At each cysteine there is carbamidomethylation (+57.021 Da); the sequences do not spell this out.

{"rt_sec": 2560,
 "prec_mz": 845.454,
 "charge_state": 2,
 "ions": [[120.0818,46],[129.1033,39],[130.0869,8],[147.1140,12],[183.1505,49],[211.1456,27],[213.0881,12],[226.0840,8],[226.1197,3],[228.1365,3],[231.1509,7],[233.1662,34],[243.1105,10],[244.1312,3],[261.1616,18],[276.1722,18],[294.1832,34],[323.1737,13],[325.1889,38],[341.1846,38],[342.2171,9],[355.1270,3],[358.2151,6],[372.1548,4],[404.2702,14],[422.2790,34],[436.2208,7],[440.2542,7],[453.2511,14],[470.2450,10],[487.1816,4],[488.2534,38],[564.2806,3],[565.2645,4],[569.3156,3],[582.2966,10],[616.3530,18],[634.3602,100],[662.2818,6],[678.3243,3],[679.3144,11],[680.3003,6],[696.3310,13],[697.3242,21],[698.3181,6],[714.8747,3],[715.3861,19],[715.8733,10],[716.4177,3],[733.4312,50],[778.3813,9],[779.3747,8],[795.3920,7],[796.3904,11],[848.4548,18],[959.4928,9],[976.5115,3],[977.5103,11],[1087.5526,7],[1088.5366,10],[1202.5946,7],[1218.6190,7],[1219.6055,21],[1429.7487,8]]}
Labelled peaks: 147.1140 y1, 294.1832 y2, 422.2790 y3, 634.3602 y5, 733.4312 y6, 848.4548 y7, 1219.6055 y10, 1429.7487 y12, 261.1616 b2, 358.2151 b3, 129.1033 y1-H2O, 130.0869 y1-NH3, 276.1722 y2-H2O, 404.2702 y3-H2O, 616.3530 y5-H2O, 959.4928 y8-H2O, 1087.5526 y9-H2O, 1088.5366 y9-NH3, 233.1662 a2, 183.1505 PL-CO internal, 211.1456 PL internal, 213.0881 PD internal, 228.1365 LN internal, 243.1105 NQ internal, 244.1312 DK internal, 325.1889 PLN internal, 341.1846 PDK internal, 372.1548 NQQ[+0.9840] internal, 440.2542 VPDK internal, 453.2511 PLNQ internal, 487.1816 NQQ[+0.9840]D internal, 488.2534 PDKF internal, 582.2966 PLNQQ[+0.9840] internal, 697.3242 PLNQQ[+0.9840]D internal, 120.0818 F immonium
Shortlist:
1. LFPLNQQ[+0.9840]DVPDKFK (75%)
2. LFPLNQ[+0.9840]QDVPDKFK (25%)
Source protein: Translation initiation factor eIF2B subunit alpha (EIF2B1, Q14232)
Protein positions: 238-251
Protein's organism: Homo sapiens
Neutral mass: 1688.893 Da

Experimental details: This one is from Homo sapiens. Enzyme: trypsin. Fragmentation = HCD.